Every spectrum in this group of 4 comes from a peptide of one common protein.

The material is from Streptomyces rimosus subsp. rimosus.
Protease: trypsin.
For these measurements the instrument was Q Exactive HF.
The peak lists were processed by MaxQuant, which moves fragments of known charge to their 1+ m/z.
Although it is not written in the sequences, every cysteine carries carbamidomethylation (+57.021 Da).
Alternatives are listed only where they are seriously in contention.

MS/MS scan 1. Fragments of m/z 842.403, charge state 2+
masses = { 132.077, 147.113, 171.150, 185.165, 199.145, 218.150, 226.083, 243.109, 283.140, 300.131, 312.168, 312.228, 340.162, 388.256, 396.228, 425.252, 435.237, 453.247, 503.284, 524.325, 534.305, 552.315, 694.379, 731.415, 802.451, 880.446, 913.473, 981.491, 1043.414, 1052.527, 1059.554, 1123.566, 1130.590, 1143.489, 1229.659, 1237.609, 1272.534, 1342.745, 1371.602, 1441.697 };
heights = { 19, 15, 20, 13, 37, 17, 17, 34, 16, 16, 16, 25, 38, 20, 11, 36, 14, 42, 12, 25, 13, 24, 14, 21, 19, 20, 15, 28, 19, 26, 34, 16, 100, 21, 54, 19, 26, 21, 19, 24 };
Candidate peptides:
1. NQGFNAATGEYGDLVK	99%
Fragment assignments: 147.113 [y1] | 226.083 [b2-NH3] | 243.109 [b2] | 300.131 [b3] | 694.379 [y6] | 880.446 [y8] | 981.491 [y9] | 1052.527 [y10] | 1123.566 [y11] | 1237.609 [y12] | 1441.697 [y14]

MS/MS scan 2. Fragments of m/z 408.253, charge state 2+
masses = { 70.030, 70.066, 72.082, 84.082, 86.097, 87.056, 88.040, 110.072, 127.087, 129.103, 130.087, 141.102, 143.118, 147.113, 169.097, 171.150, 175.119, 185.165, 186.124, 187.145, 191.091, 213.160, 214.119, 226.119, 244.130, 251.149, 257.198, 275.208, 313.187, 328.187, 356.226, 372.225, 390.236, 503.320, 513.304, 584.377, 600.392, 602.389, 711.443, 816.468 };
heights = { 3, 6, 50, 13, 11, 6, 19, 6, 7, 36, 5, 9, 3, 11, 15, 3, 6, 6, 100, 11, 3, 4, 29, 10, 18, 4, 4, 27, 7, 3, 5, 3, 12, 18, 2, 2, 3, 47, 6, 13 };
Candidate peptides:
1. NVVIDKK	99%
Fragment assignments: 72.082 [Imm-V] | 84.082 [Imm-K-NH3] | 86.097 [Imm-L/I] | 87.056 [a1] | 88.040 [Imm-D] | 129.103 [y1-H2O] | 130.087 [y1-NH3] | 147.113 [y1] | 185.165 [internal VI-CO] | 186.124 [a2] | 213.160 [internal VI] | 214.119 [b2] | 244.130 [internal DK] | 257.198 [y2-H2O] | 275.208 [y2] | 313.187 [b3] | 328.187 [internal VID] | 372.225 [y3-H2O] | 390.236 [y3] | 503.320 [y4] | 584.377 [y5-H2O] | 602.389 [y5]

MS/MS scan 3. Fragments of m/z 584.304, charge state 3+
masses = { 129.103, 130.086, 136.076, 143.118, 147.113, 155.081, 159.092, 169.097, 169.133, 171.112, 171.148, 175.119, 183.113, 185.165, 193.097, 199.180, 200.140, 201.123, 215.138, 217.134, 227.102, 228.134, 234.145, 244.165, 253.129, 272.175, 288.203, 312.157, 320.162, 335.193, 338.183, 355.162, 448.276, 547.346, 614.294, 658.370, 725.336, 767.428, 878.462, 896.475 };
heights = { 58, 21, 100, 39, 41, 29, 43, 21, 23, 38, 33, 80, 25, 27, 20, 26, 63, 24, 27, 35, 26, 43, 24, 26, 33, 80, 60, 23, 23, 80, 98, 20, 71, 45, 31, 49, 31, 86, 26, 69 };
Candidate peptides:
1. WIAENAGLEGYVITSK	99%
Fragment assignments: 129.103 [y1-H2O] | 130.086 [y1-NH3] | 136.076 [Imm-Y] | 143.118 [internal GL-CO] | 147.113 [y1] | 159.092 [Imm-W] | 171.112 [internal GL] | 215.138 [internal IT] | 234.145 [y2] | 272.175 [a2] | 320.162 [internal GYV] | 335.193 [y3] | 448.276 [y4] | 547.346 [y5] | 614.294 [b5] | 767.428 [y7] | 878.462 [y8-H2O] | 896.475 [y8]

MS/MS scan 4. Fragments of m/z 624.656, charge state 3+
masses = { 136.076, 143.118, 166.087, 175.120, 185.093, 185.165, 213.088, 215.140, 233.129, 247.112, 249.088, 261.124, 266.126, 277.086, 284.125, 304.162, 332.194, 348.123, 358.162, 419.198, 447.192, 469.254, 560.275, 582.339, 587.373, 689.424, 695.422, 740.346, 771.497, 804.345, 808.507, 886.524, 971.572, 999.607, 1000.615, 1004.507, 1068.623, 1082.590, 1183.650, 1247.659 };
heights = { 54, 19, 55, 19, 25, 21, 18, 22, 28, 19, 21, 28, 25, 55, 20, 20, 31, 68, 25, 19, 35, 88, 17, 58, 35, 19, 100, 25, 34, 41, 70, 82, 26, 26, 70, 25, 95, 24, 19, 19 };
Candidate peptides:
1. M[+15.9949]EAVLEDPYILIHQGK	99%
Fragment assignments: 136.076 [Imm-Y] | 213.088 [b2-CH4SO] | 233.129 [internal PY-CO] | 249.088 [a2] | 261.124 [internal PY] | 266.126 [internal HQ] | 277.086 [b2] | 284.125 [b3-CH4SO] | 332.194 [y3] | 348.123 [b3] | 358.162 [internal LED] | 419.198 [a4] | 447.192 [b4] | 469.254 [y4] | 560.275 [b5] | 582.339 [y5] | 695.422 [y6] | 740.346 [b7-CH4SO] | 804.345 [b7] | 808.507 [y7] | 971.572 [y8] | 1068.623 [y9] | 1183.650 [y10]

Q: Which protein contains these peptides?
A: Chaperonin GroEL (groL2, A0ABY3Z609).

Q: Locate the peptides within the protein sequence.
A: NVVIDKK (36-42), MEAVLEDPYILIHQGK (209-224), WIAENAGLEGYVITSK (453-468), NQGFNAATGEYGDLVK (475-490).

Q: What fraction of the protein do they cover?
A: Together they cover 55 out of 540 residues (10%).